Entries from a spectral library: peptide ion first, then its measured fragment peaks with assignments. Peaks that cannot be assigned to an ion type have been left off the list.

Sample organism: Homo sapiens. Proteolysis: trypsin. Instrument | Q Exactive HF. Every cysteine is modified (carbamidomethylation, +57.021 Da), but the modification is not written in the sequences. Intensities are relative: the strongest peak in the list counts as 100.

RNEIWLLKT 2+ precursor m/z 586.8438
BEGIN PEAKS
* m/z=159.091, y=12, id=imm(W)
* m/z=230.149, y=11, id=y2-H2O
* m/z=231.134, y=9, id=y2-NH3
* m/z=242.186, y=20, id=LK internal
* m/z=248.161, y=30, id=y2
* m/z=271.151, y=3, id=b2
* m/z=350.181, y=5, id=b5²⁺
* m/z=400.194, y=10, id=b3
* m/z=513.279, y=22, id=b4
* m/z=577.841, y=4, id=parent-H2O²⁺
* m/z=682.328, y=3, id=b5-NH3
* m/z=699.358, y=52, id=b5
* m/z=784.449, y=50, id=a6
* m/z=795.410, y=5, id=b6-NH3
* m/z=812.440, y=100, id=b6
* m/z=897.531, y=60, id=a7
* m/z=925.524, y=77, id=b7
END PEAKS
Certainty: 99%

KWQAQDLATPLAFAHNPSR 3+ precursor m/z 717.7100
BEGIN PEAKS
* m/z=110.072, y=77, id=imm(H)
* m/z=120.081, y=61, id=imm(F)
* m/z=129.112, y=20, id=imm(R)
* m/z=159.092, y=25, id=imm(W)
* m/z=175.120, y=18, id=y1
* m/z=282.184, y=23, id=PLA internal
* m/z=359.204, y=28, id=y3
* m/z=443.241, y=19, id=b3
* m/z=450.229, y=20, id=y8²⁺
* m/z=473.247, y=34, id=y4
* m/z=555.296, y=25, id=y10²⁺
* m/z=610.313, y=91, id=y5
* m/z=681.343, y=33, id=y6
* m/z=757.355, y=29, id=b6
* m/z=828.408, y=71, id=y7
* m/z=899.439, y=68, id=y8
* m/z=1042.524, y=27, id=b9
* m/z=1091.562, y=28, id=y10-H2O
* m/z=1109.582, y=100, id=y10
END PEAKS
Certainty: 99%

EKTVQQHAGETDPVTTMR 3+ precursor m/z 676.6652
BEGIN PEAKS
* m/z=110.072, y=16, id=imm(H)
* m/z=175.119, y=8, id=y1
* m/z=209.103, y=5, id=HA internal
* m/z=240.134, y=44, id=b2-H2O
* m/z=257.123, y=6, id=QQ internal
* m/z=258.145, y=11, id=b2
* m/z=341.181, y=8, id=b3-H2O
* m/z=352.693, y=12, id=y6²⁺
* m/z=359.192, y=3, id=b3
* m/z=407.206, y=6, id=y3
* m/z=508.254, y=21, id=y4
* m/z=607.322, y=12, id=y5
* m/z=653.796, y=5, id=b12-H2O²⁺
* m/z=657.809, y=12, id=y12²⁺
* m/z=670.664, y=3, id=parent-H2O³⁺
* m/z=704.377, y=100, id=y6
* m/z=712.831, y=3, id=y13-H2O²⁺
* m/z=713.328, y=5, id=y13-NH3²⁺
* m/z=776.863, y=6, id=y14-H2O²⁺
* m/z=777.365, y=11, id=y14-H2O²⁺ iso1
* m/z=819.406, y=9, id=y7
* m/z=877.419, y=5, id=y16-NH3²⁺
* m/z=885.921, y=11, id=y16²⁺
* m/z=886.429, y=16, id=y16²⁺ iso1
* m/z=920.451, y=10, id=y8
* m/z=1106.517, y=28, id=y10
* m/z=1177.556, y=20, id=y11
* m/z=1314.604, y=8, id=y12
END PEAKS
Certainty: 99%